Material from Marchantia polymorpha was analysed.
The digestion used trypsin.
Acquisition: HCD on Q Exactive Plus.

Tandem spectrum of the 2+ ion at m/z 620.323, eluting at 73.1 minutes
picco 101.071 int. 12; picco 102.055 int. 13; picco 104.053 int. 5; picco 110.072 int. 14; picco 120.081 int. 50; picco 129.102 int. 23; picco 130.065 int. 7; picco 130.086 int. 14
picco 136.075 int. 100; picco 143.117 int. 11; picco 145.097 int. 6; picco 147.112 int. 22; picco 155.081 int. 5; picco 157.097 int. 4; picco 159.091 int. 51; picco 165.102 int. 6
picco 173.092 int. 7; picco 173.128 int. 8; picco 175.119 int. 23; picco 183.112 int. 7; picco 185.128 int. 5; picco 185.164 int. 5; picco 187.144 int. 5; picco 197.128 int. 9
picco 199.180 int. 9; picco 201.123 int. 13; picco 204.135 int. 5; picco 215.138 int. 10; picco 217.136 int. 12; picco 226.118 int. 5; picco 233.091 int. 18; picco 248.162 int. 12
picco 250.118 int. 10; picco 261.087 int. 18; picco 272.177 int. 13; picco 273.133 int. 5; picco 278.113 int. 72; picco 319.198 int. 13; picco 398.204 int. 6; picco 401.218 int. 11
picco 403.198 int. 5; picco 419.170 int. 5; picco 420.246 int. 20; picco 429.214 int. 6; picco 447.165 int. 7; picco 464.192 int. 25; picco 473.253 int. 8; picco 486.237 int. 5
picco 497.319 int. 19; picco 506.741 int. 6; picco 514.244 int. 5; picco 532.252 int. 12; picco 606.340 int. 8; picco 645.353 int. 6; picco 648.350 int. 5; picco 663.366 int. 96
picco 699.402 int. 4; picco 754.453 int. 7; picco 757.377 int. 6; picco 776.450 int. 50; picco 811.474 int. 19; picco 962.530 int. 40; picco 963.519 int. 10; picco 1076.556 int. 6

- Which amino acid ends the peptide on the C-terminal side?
  K, that is, lysine.

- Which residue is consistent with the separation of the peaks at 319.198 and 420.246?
  Gap: 101.048 | Match: threonine (T) | Residue mass: 101.048

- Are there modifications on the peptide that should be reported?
  The answer is no.

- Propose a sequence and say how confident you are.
  YNWIGSVTATK
ID confidence: 0.99

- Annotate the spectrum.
    129.102 y1-H2O
  130.086 y1-NH3
  136.075 Y immonium
  145.097 TA-CO internal
  147.112 y1
  155.081 TA-H2O internal
  159.091 W immonium
  173.092 TA internal
  173.128 VT-CO internal
  183.112 VT-H2O internal
  201.123 VT internal
  248.162 y2
  250.118 a2
  261.087 b2-NH3
  278.113 b2
  319.198 y3
  420.246 y4
  447.165 b3-NH3
  464.192 b3
  473.253 y9-NH3++
  606.340 y6
  645.353 y7-H2O
  663.366 y7
  776.450 y8
  962.530 y9

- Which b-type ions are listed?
  b2 and b3.

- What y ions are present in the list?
  y1, y2, y3, y4, y6, y7, y8 and y9.